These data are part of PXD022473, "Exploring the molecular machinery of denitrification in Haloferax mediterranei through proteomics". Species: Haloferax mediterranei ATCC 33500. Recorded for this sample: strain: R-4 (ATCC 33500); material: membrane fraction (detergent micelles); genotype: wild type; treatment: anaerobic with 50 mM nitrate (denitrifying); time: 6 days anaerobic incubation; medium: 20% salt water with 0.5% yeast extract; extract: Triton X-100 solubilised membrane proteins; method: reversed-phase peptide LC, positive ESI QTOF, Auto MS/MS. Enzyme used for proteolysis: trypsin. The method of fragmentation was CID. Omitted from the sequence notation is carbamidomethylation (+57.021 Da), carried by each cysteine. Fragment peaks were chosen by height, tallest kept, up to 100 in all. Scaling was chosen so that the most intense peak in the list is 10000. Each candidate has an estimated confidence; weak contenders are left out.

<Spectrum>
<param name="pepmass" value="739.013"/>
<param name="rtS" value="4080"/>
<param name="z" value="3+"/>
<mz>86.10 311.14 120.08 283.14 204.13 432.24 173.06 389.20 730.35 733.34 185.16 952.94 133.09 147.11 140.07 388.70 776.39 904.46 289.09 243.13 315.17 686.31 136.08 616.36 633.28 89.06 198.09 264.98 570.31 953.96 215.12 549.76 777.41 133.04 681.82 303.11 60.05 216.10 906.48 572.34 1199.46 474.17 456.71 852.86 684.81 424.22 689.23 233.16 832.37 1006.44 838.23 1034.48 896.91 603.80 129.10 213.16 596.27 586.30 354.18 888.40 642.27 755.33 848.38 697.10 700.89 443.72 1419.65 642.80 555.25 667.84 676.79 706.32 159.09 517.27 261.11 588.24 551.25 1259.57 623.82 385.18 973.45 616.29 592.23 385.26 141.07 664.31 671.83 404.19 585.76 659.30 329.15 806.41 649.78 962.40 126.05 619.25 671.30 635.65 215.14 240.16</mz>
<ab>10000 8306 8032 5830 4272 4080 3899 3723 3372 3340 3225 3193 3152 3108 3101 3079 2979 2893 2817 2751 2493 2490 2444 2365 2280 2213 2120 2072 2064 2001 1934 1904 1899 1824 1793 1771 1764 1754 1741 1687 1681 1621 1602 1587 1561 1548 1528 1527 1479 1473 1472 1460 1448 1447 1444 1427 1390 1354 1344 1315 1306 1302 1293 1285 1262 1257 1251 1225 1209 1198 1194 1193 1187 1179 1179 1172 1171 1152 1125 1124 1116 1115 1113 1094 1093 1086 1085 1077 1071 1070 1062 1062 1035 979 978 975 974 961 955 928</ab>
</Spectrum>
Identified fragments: 147.11 [y1 +K], 204.13 [y2 +G], 432.24 [y4 +VE], 616.36 [y6 +AI], 776.39 [y7 +C], 388.70 [y7 2+], 904.46 [y9 +GA], 1419.65 [y14], 952.94 [y18 2+], 1034.48 [y19 2+ +Y], 311.14 [b2 +FY], 424.22 [b3 +I], 684.81 [b12 2+], 1006.44 [b18 2+], 315.17 [y3-H2O], 443.72 [y9-H2O 2+], 586.30 [y12-H2O 2+], 283.14 [a2], 733.34 [precursor-NH3 3+], 289.09 [GAC internal], 303.11 [ACA internal], 86.10 [imm L/I], 120.08 [imm F], 133.04 [imm C(cam)], 136.08 [imm Y]
Proposed peptide: FYIEDKN(deam)DDGLGACAIVEGK
Posterior probability: 0.90
Chemical formula: C96H147N23O35S
Monoisotopic mass: 2214.0151 Da
Share of listed intensity explained: 41%
Backbone bonds with an ion: 11 of 19
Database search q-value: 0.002
Protein match: High potential iron-sulfur proteins family profile domain-containing protein (HFX_6278, I3RAZ0)
Position in protein: 93-112
Precursor neutral mass: 2214.017 Da
Residues the ladder does not order: E4-K6, N7-L11, A15-I16, V17-E18